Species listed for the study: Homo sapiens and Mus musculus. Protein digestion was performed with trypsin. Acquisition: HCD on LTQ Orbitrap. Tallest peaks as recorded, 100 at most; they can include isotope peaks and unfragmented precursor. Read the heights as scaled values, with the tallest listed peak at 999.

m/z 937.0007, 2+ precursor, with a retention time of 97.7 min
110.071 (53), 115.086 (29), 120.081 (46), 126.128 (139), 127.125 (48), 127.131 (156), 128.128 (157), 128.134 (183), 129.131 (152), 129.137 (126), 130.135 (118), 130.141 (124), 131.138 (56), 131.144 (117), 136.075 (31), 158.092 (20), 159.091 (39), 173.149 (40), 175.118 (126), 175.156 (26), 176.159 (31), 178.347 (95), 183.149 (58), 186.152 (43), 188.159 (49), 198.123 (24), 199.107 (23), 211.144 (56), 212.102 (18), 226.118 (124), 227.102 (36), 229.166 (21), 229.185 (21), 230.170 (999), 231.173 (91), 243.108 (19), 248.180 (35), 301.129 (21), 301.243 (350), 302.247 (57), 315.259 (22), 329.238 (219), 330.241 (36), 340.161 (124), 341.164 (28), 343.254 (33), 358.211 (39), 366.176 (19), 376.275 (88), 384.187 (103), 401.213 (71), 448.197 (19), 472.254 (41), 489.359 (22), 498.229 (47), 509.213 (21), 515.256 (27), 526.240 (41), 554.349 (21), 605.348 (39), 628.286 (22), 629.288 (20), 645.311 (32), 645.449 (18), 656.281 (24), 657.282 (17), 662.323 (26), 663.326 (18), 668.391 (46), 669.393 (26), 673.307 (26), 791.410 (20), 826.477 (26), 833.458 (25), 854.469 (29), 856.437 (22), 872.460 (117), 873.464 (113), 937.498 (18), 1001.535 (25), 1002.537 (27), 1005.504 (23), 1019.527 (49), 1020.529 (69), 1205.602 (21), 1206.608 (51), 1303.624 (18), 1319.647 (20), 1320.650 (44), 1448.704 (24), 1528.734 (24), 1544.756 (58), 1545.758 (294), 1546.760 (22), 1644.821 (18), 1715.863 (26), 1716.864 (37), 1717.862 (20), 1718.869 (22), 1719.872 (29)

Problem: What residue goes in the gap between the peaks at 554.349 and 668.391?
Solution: The distance between the peaks is 114.042, which fits the residue mass of asparagine (N), 114.043.

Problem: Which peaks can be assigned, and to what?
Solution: y1+ (175.118), y3+ (401.213), y4+ (515.256), y5+ (662.323), y7+ (872.460), y8+ (1019.527), y9+ (1205.602), y10+ (1319.647), y12+ (1544.756), b1+ (329.238), b3+ (554.349), b4+ (668.391), b5+ (854.469), b6+ (1001.535), y1-NH3+ (158.092), y3-NH3+ (384.187), y4-NH3+ (498.229), a1+ (301.243), a5+ (826.477), int(PQN) (340.161), int(FPI) (358.211), int(NWF) (448.197), int(PIFN) (472.254), int(PQNW) (526.240), int(PQNWF) (673.307), imm. F (120.081), imm. W (159.091), intact tag (230.170), reporter ion (126.128), reporter ion (127.125), reporter ion (127.131), reporter ion (128.128), reporter ion (128.134), reporter ion (129.131), reporter ion (129.137), reporter ion (130.135), reporter ion (130.141), reporter ion (131.138), reporter ion (131.144), intact tag iso1 (231.173), a1+ iso1 (302.247), b1+ iso1 (330.241), int(PQN) iso1 (341.164), y5+ iso1 (663.326), b4+ iso1 (669.393), y7+ iso1 (873.464), b6+ iso1 (1002.537)

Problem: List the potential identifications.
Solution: {"(tmt)-VPQNWFPIFNPER": 0.99}

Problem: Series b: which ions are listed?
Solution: b1, b3, b4, b5 and b6.

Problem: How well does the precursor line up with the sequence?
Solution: The theoretical value, m/z 937.0015, yields a relative error of -0.9 ppm.

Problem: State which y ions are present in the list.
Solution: y1, y3, y4, y5, y7, y8, y9, y10 and y12.

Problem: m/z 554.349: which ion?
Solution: mz=554.349; ion=b3+; description=the first 3 residues (VPQ), charge 1+